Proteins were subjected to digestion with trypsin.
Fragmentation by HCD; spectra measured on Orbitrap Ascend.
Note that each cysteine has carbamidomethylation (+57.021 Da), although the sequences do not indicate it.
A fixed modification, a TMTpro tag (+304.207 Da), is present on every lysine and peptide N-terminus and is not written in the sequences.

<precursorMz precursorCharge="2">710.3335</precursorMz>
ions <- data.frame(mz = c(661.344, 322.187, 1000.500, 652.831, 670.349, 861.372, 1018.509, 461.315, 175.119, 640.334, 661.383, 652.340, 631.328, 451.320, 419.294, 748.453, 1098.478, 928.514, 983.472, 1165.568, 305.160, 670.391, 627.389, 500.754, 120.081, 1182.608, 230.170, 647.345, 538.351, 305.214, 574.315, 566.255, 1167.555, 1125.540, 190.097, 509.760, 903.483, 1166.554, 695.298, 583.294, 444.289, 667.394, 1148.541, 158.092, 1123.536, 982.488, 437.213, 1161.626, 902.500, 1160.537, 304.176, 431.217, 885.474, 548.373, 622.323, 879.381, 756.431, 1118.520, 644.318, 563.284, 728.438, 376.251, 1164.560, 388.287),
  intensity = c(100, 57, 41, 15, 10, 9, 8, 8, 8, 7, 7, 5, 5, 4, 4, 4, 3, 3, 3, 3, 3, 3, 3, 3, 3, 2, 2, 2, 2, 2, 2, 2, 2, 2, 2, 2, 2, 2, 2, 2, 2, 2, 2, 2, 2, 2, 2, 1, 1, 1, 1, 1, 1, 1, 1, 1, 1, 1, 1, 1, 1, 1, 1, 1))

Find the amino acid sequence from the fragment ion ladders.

At charge 2+, a precursor m/z of 710.3335 gives a neutral mass of 1418.652 Da.

y ions, from the C-terminus, starting at water plus a proton (19.018):
y1 175.119: +156.101 = R
y2 322.187: +147.068 = F
y3 437.213: +115.026 = D
y4 566.255: +129.042 = E
y5 695.298: +129.043 = E
Final y -> MH+: 724.36 = a stretch of undetermined residues

From a start of one proton (1.007), the b ions read from the N-terminal end:
b1 461.315: +460.308 = R with the terminal +304.21
b? 1098.478: +637.163 = a stretch of undetermined residues
From the final b ion to the full peptide (MH+, water subtracted): 303.17 = tentatively F + R, order unknown

From b 461.315, y 695.298 and the neutral mass: 264.05 = a stretch of undetermined residues

Together the steps give R{264.05}EEDFR, with each open stretch written as its mass.

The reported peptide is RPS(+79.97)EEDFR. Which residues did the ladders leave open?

264.05 Da is PS(+79.97), whose residues add up to 264.051.
Total: 1418.652 Da calculated, 1418.652 Da from the precursor.

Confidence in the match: very strong
Fragment matches: 661.344 = p-H3PO4^2 | 322.187 = y(2) | 1000.500 = b(6)-H3PO4 | 861.372 = y(7)-H3PO4 | 461.315 = b(1) | 175.119 = y(1) | 1098.478 = b(6) | 305.160 = y(2)-NH3 | 627.389 = b(3)-H3PO4 | 500.754 = b(6)-H3PO4^2 | 120.081 = imm F | 305.214 = tag ion | 566.255 = y(4) | 695.298 = y(5) | 158.092 = y(1)-NH3 | 437.213 = y(3) | 304.176 = y(2)-H2O | 885.474 = b(5)-H3PO4 | 756.431 = b(4)-H3PO4